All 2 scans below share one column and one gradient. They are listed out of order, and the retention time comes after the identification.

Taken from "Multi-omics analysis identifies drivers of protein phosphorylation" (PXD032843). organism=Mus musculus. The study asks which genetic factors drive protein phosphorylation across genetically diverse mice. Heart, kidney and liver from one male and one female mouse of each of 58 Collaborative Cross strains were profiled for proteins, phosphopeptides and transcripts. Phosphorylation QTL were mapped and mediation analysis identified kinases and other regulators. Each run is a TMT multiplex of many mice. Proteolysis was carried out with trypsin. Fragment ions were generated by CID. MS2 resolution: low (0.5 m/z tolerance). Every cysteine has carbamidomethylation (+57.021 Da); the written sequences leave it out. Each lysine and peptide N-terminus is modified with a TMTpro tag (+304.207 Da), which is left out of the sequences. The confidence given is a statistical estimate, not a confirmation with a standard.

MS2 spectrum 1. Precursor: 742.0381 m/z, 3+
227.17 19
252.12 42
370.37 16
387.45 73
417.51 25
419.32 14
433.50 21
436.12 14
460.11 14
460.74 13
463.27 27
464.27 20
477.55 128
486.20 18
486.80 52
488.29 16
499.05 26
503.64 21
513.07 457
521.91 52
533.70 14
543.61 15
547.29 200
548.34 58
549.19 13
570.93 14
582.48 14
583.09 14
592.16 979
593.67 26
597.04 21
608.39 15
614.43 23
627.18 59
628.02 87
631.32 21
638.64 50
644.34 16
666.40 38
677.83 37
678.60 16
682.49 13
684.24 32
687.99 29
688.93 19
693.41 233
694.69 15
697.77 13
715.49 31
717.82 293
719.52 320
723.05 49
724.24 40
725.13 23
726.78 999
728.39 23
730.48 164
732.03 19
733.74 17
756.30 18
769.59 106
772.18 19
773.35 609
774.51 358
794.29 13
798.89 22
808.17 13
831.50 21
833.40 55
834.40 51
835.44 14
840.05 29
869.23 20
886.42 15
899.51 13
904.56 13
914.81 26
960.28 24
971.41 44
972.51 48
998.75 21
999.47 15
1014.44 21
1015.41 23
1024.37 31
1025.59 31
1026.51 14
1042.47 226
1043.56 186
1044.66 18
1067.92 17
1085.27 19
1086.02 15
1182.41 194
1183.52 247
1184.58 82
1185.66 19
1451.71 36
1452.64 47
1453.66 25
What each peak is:
m/z 833.40: y7
m/z 1014.44: y8 +T[+79.9663]
m/z 1182.41: y10 +PA
m/z 592.16: y10²⁺
m/z 1451.71: y13 +PTA
m/z 726.78: y13²⁺
m/z 547.29: b2 +NQ
m/z 773.35: b4 +PE
m/z 971.41: b6 +PT
m/z 1042.47: b7 +A
m/z 769.59: b12-H3PO4²⁺
m/z 717.82: y13-NH3²⁺ or y13-H2O²⁺
m/z 548.34: b2 iso1
m/z 774.51: b4 iso1
m/z 1043.56: b7 iso1
Call: NQPEPTAPAT[+79.9663]PM[+15.9949]TSLLR
How sure: 0.99
RT (min): 49.4

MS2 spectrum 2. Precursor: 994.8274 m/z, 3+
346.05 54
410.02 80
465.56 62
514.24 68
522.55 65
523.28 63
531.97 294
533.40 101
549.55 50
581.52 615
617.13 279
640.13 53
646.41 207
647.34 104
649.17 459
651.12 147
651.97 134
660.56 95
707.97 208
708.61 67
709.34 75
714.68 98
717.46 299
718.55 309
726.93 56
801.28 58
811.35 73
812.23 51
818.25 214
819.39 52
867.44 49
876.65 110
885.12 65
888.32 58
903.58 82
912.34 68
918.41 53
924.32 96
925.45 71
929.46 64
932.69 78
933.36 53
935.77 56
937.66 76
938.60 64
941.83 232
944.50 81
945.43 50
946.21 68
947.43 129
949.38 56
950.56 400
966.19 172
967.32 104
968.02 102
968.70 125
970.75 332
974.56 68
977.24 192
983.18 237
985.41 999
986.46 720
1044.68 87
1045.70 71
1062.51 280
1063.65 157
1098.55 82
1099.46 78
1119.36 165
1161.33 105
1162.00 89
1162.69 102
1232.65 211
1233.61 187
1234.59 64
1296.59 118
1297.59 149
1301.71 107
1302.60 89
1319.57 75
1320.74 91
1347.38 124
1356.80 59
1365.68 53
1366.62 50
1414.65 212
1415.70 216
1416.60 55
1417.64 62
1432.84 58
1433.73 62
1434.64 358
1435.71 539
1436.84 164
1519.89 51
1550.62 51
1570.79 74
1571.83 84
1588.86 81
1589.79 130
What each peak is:
m/z 514.24: y4
m/z 801.28: y7 +SSL
m/z 888.32: y8 +S
m/z 985.41: y9 +P
m/z 1098.55: y10 +L
m/z 1296.59: y12 +PT
m/z 649.17: y12²⁺
m/z 1550.62: y14 +SS[+79.9663]
m/z 533.40: b2 +EV
m/z 646.41: b3 +I
m/z 717.46: b4 +A
m/z 947.43: b6 +TE
m/z 1062.51: b7 +D
m/z 581.52: b8²⁺ +V
m/z 1232.65: b9 +A
m/z 1319.57: b10 +S
m/z 1432.84: b11 +L
m/z 1519.89: b12 +S
m/z 1347.38: b23²⁺
m/z 1365.68: y13-H3PO4
m/z 726.93: y14-H3PO4²⁺
m/z 929.46: b6-H2O
m/z 1301.71: b10-H2O
m/z 1414.65: b11-H2O
m/z 1588.86: b13-H3PO4
m/z 950.56: b16-H3PO4²⁺
m/z 647.34: b3 iso1
m/z 986.46: y9 iso1
m/z 1063.65: b7 iso1
m/z 1233.61: b9 iso1
m/z 1302.60: b10-H2O iso1
m/z 1366.62: y13-H3PO4 iso1
m/z 1433.73: b11 iso1
Call: EVIATEDVASLSS[+79.9663]PTLPSSSLSHDR
How sure: 0.85
Runners-up: EVIATEDVASLS[+79.9663]SPTLPSSSLSHDR (0.10)
RT (min): 80.2